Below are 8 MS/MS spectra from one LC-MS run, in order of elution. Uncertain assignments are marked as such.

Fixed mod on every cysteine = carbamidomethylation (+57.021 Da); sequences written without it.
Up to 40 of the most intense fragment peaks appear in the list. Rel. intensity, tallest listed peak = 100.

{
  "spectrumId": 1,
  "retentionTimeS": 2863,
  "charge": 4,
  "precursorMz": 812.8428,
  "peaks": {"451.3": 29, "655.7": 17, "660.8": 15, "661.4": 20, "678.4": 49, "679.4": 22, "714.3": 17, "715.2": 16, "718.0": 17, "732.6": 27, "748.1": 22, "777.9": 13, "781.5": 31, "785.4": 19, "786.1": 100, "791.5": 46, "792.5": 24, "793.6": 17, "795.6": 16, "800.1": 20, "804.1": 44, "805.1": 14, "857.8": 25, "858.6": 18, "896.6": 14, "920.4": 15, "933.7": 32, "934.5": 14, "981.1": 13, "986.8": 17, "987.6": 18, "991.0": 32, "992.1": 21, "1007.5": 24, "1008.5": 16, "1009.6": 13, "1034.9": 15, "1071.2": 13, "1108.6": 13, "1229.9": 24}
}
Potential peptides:
* CPPGFTQHHTACIDN[Deamidated]NECTSEINLCGSK, probability 30%
* CPPGFTQHHTACIDNN[Deamidated]ECTSEINLCGSK, probability 25%
* CPPGFTQ[Deamidated]HHTACIDNNECTSEINLCGSK, probability 20%
The fragments leave the site open.
Neutral mass: 3247.342 Da
Matched peaks for the leading candidate:
451.3,y4
661.4,y6-NH3 or b17+++
678.4,y6
679.4,y6 iso1
791.5,y7
792.5,y7 iso1
857.8,b22+++ or y22-H2O+++
920.4,y8
933.7,b24+++
991.0,b17++
1007.5,y9
1008.5,y9 iso1
1071.2,b18++
1108.6,y10
1229.9,b21++

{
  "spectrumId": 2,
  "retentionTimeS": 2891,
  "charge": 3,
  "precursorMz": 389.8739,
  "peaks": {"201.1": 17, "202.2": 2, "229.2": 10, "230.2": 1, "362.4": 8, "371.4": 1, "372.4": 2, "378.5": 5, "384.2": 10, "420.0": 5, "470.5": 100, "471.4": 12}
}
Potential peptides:
* DITN[Deamidated]GKPFFK, probability 65%
Neutral mass: 1166.600 Da
Matched peaks:
201.1,a2
229.2,b2
362.4,y6++
384.2,p-H2O+++
420.0,y7++
470.5,y8++

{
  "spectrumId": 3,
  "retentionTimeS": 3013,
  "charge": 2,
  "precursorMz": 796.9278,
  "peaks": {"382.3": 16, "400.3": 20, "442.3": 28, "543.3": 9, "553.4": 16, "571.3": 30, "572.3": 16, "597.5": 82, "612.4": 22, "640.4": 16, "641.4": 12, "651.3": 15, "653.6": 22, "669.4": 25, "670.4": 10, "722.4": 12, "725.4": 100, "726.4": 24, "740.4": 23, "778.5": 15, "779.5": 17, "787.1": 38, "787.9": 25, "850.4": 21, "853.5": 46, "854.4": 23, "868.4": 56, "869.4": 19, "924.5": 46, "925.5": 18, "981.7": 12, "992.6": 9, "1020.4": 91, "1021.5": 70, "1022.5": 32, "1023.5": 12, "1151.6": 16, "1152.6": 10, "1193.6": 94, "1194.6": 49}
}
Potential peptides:
* GATGLP[Oxidation]GVAGAP[Oxidation]GLP[Oxidation]GPR, probability 35%
Neutral mass: 1591.841 Da
Matched peaks:
382.3,b5-H2O
400.3,b5
442.3,y4
597.5,y13++
612.4,y6
651.3,b8-H2O
669.4,b8
670.4,b8 iso1
722.4,b9-H2O
725.4,y7
726.4,y7 iso1
740.4,b9
778.5,y8-H2O
850.4,b11-H2O
853.5,y9
854.4,y9 iso1
868.4,b11
869.4,b11 iso1
924.5,y10
925.5,y10 iso1
1020.4,b13-H2O
1021.5,b13-H2O iso1
1151.6,b14
1152.6,b14 iso1
1193.6,y13
1194.6,y13 iso1

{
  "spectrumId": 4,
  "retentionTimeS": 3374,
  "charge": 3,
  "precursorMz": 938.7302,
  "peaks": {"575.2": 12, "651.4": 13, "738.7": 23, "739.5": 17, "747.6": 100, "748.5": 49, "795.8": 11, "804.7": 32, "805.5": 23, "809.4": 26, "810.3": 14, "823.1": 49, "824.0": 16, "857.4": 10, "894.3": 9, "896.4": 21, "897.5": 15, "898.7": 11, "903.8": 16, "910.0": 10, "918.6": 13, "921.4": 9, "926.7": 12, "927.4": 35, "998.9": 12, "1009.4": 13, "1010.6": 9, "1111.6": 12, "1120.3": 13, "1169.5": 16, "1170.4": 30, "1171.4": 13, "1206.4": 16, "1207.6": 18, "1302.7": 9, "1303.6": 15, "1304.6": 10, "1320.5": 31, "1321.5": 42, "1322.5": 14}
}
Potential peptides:
* TCVDVNECDLN[Deamidated]PNICLSGTCENTK, probability 50%
* TCVDVNECDLNPN[Deamidated]ICLSGTCENTK, probability 25%
* TCVDVN[Deamidated]ECDLNPNICLSGTCENTK, probability 10%
The fragments leave the site open.
Protein's organism: Rattus norvegicus
Neutral mass: 2813.169 Da
Matched peaks for the leading candidate:
575.2,b5
651.4,y5
747.6,y13++
795.8,y14-H2O++
804.7,y14++
809.4,y7
810.3,y7 iso1
823.1,b14++
894.3,b15-H2O++
896.4,y8
897.5,y8 iso1
903.8,b15++
910.0,y16-H2O++
998.9,y17++
1009.4,y9
1010.6,y9 iso1
1111.6,y19-H2O++
1169.5,y10
1170.4,y20++
1206.4,b10
1321.5,b11
1322.5,b11 iso1

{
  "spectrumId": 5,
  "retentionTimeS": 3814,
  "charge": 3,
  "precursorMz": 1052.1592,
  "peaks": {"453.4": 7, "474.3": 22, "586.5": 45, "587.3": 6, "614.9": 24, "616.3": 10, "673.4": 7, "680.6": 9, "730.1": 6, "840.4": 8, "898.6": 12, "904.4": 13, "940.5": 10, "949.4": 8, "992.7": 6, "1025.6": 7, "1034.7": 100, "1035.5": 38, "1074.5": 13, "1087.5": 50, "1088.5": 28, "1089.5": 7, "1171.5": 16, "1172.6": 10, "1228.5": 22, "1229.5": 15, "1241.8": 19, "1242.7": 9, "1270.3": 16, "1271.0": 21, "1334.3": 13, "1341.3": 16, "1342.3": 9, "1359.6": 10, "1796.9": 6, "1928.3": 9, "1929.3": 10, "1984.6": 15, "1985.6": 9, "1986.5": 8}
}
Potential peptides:
* GFP[Oxidation]GIQGPP[Oxidation]GFP[Oxidation]GPP[Oxidation]GTAVMGPPGP[Oxidation]P[Oxidation]GYP[Oxidation]GER, probability 35%
Neutral mass: 3153.456 Da
Matched peaks:
474.3,y4
586.5,y11++
614.9,y12++
616.3,b6
673.4,b7
680.6,y13++
730.1,y14++
898.6,b19++
940.5,b10 or y19-H2O++
949.4,y19++
992.7,b21++
1025.6,y21-H2O++
1034.7,y21++
1074.5,y10
1087.5,b11
1088.5,b11 iso1
1171.5,y11
1228.5,y12
1229.5,y12 iso1
1241.8,y25++
1270.3,y26++
1334.3,y27++
1341.3,b28++
1359.6,y13

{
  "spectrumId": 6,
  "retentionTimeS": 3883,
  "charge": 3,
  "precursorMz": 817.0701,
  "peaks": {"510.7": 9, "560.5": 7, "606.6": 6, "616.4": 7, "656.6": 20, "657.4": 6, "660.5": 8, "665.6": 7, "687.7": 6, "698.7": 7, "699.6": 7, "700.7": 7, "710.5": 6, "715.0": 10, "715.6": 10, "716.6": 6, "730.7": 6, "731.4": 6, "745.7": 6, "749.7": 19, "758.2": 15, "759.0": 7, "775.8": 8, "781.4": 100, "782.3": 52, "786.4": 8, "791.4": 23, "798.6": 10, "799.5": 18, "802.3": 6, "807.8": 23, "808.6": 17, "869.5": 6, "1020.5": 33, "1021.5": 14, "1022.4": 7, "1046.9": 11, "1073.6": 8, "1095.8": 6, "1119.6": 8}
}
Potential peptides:
* N[Deamidated]LQPDTPYTVTVVPVYAEGDGGR, probability 10%
* NLQ[Deamidated]PDTPYTVTVVPVYAEGDGGR, probability 10%
* NLQPDTPYTVTVVPVYAEGDGGR at M+1, probability 5%
Neutral mass: 2448.188 Da
Matched peaks for the leading candidate:
510.7,y10++
560.5,y11++
616.4,b11++
660.5,y13++
715.6,b13++
1020.5,y10
1021.5,y10 iso1
1046.9,y20++
1119.6,y11

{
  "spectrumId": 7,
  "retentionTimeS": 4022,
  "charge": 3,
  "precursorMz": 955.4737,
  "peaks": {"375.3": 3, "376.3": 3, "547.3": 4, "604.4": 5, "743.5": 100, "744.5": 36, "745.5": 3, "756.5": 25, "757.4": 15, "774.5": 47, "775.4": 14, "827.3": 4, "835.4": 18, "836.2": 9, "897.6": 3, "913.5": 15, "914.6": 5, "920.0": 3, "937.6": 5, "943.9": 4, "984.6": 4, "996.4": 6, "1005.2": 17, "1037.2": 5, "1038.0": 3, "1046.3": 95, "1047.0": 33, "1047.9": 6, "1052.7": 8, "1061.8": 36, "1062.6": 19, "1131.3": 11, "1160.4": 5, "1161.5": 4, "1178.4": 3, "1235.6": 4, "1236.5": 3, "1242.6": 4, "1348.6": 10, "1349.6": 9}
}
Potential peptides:
* GFTGLQGLP[Oxidation]GPP[Oxidation]GPNGEQGSAGIP[Oxidation]GPFGPR, probability 20%
* GFTGLQGLPGPP[Oxidation]GP[Oxidation]NGEQGSAGIP[Oxidation]GPFGPR, probability 5%
The fragments leave the site open.
Neutral mass: 2863.399 Da
Matched peaks for the leading candidate:
604.4,b6
743.5,y7
744.5,y7 iso1
756.5,b8-H2O
774.5,b8
775.4,b8 iso1
897.6,b19++
913.5,y9
914.6,y9 iso1
984.6,y10
1005.2,b22++
1037.2,y22-H2O++
1046.3,y22++
1052.7,b23-H2O++
1061.8,b23++
1131.3,y24++
1242.6,y26-H2O++

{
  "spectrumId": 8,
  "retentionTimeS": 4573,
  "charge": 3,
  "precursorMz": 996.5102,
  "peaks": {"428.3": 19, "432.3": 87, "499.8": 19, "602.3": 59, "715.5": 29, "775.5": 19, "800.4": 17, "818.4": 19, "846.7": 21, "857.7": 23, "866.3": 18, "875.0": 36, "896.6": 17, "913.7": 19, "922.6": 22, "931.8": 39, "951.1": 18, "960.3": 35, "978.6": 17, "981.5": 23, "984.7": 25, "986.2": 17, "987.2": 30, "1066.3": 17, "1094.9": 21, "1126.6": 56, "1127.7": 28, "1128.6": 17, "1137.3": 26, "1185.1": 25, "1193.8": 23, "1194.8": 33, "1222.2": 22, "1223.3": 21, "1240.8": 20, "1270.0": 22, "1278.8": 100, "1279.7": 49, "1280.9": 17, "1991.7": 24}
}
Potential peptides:
* GPSGEP[Oxidation]GTTGPP[Oxidation]GTAGPQGLLGAP[Oxidation]GILGLP[Oxidation]GSR, probability 35%
Neutral mass: 2986.509 Da
Matched peaks:
428.3,b5
432.3,y4
499.8,y10++
602.3,y6
715.5,y7
800.4,b9
818.4,b19++ or y17++
846.7,y18++
875.0,b20++
922.6,b21-H2O++
931.8,b21++
951.1,b22-H2O++
960.3,b22++
981.5,y10-NH3
1066.3,y23++
1094.9,y24++
1126.6,y12
1127.7,y12 iso1
1137.3,b26++
1193.8,b27++
1222.2,b28++
1270.0,b29-H2O++
1278.8,b29++

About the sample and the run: Species: Rattus norvegicus. Sample details: strain: Sprague-Dawley; extract: decellularized extracellular matrix; sex: female. The digesting enzyme was trypsin. How were the spectra acquired? On LTQ Orbitrap Velos, using CID. MS2 resolution: low (0.5 m/z tolerance).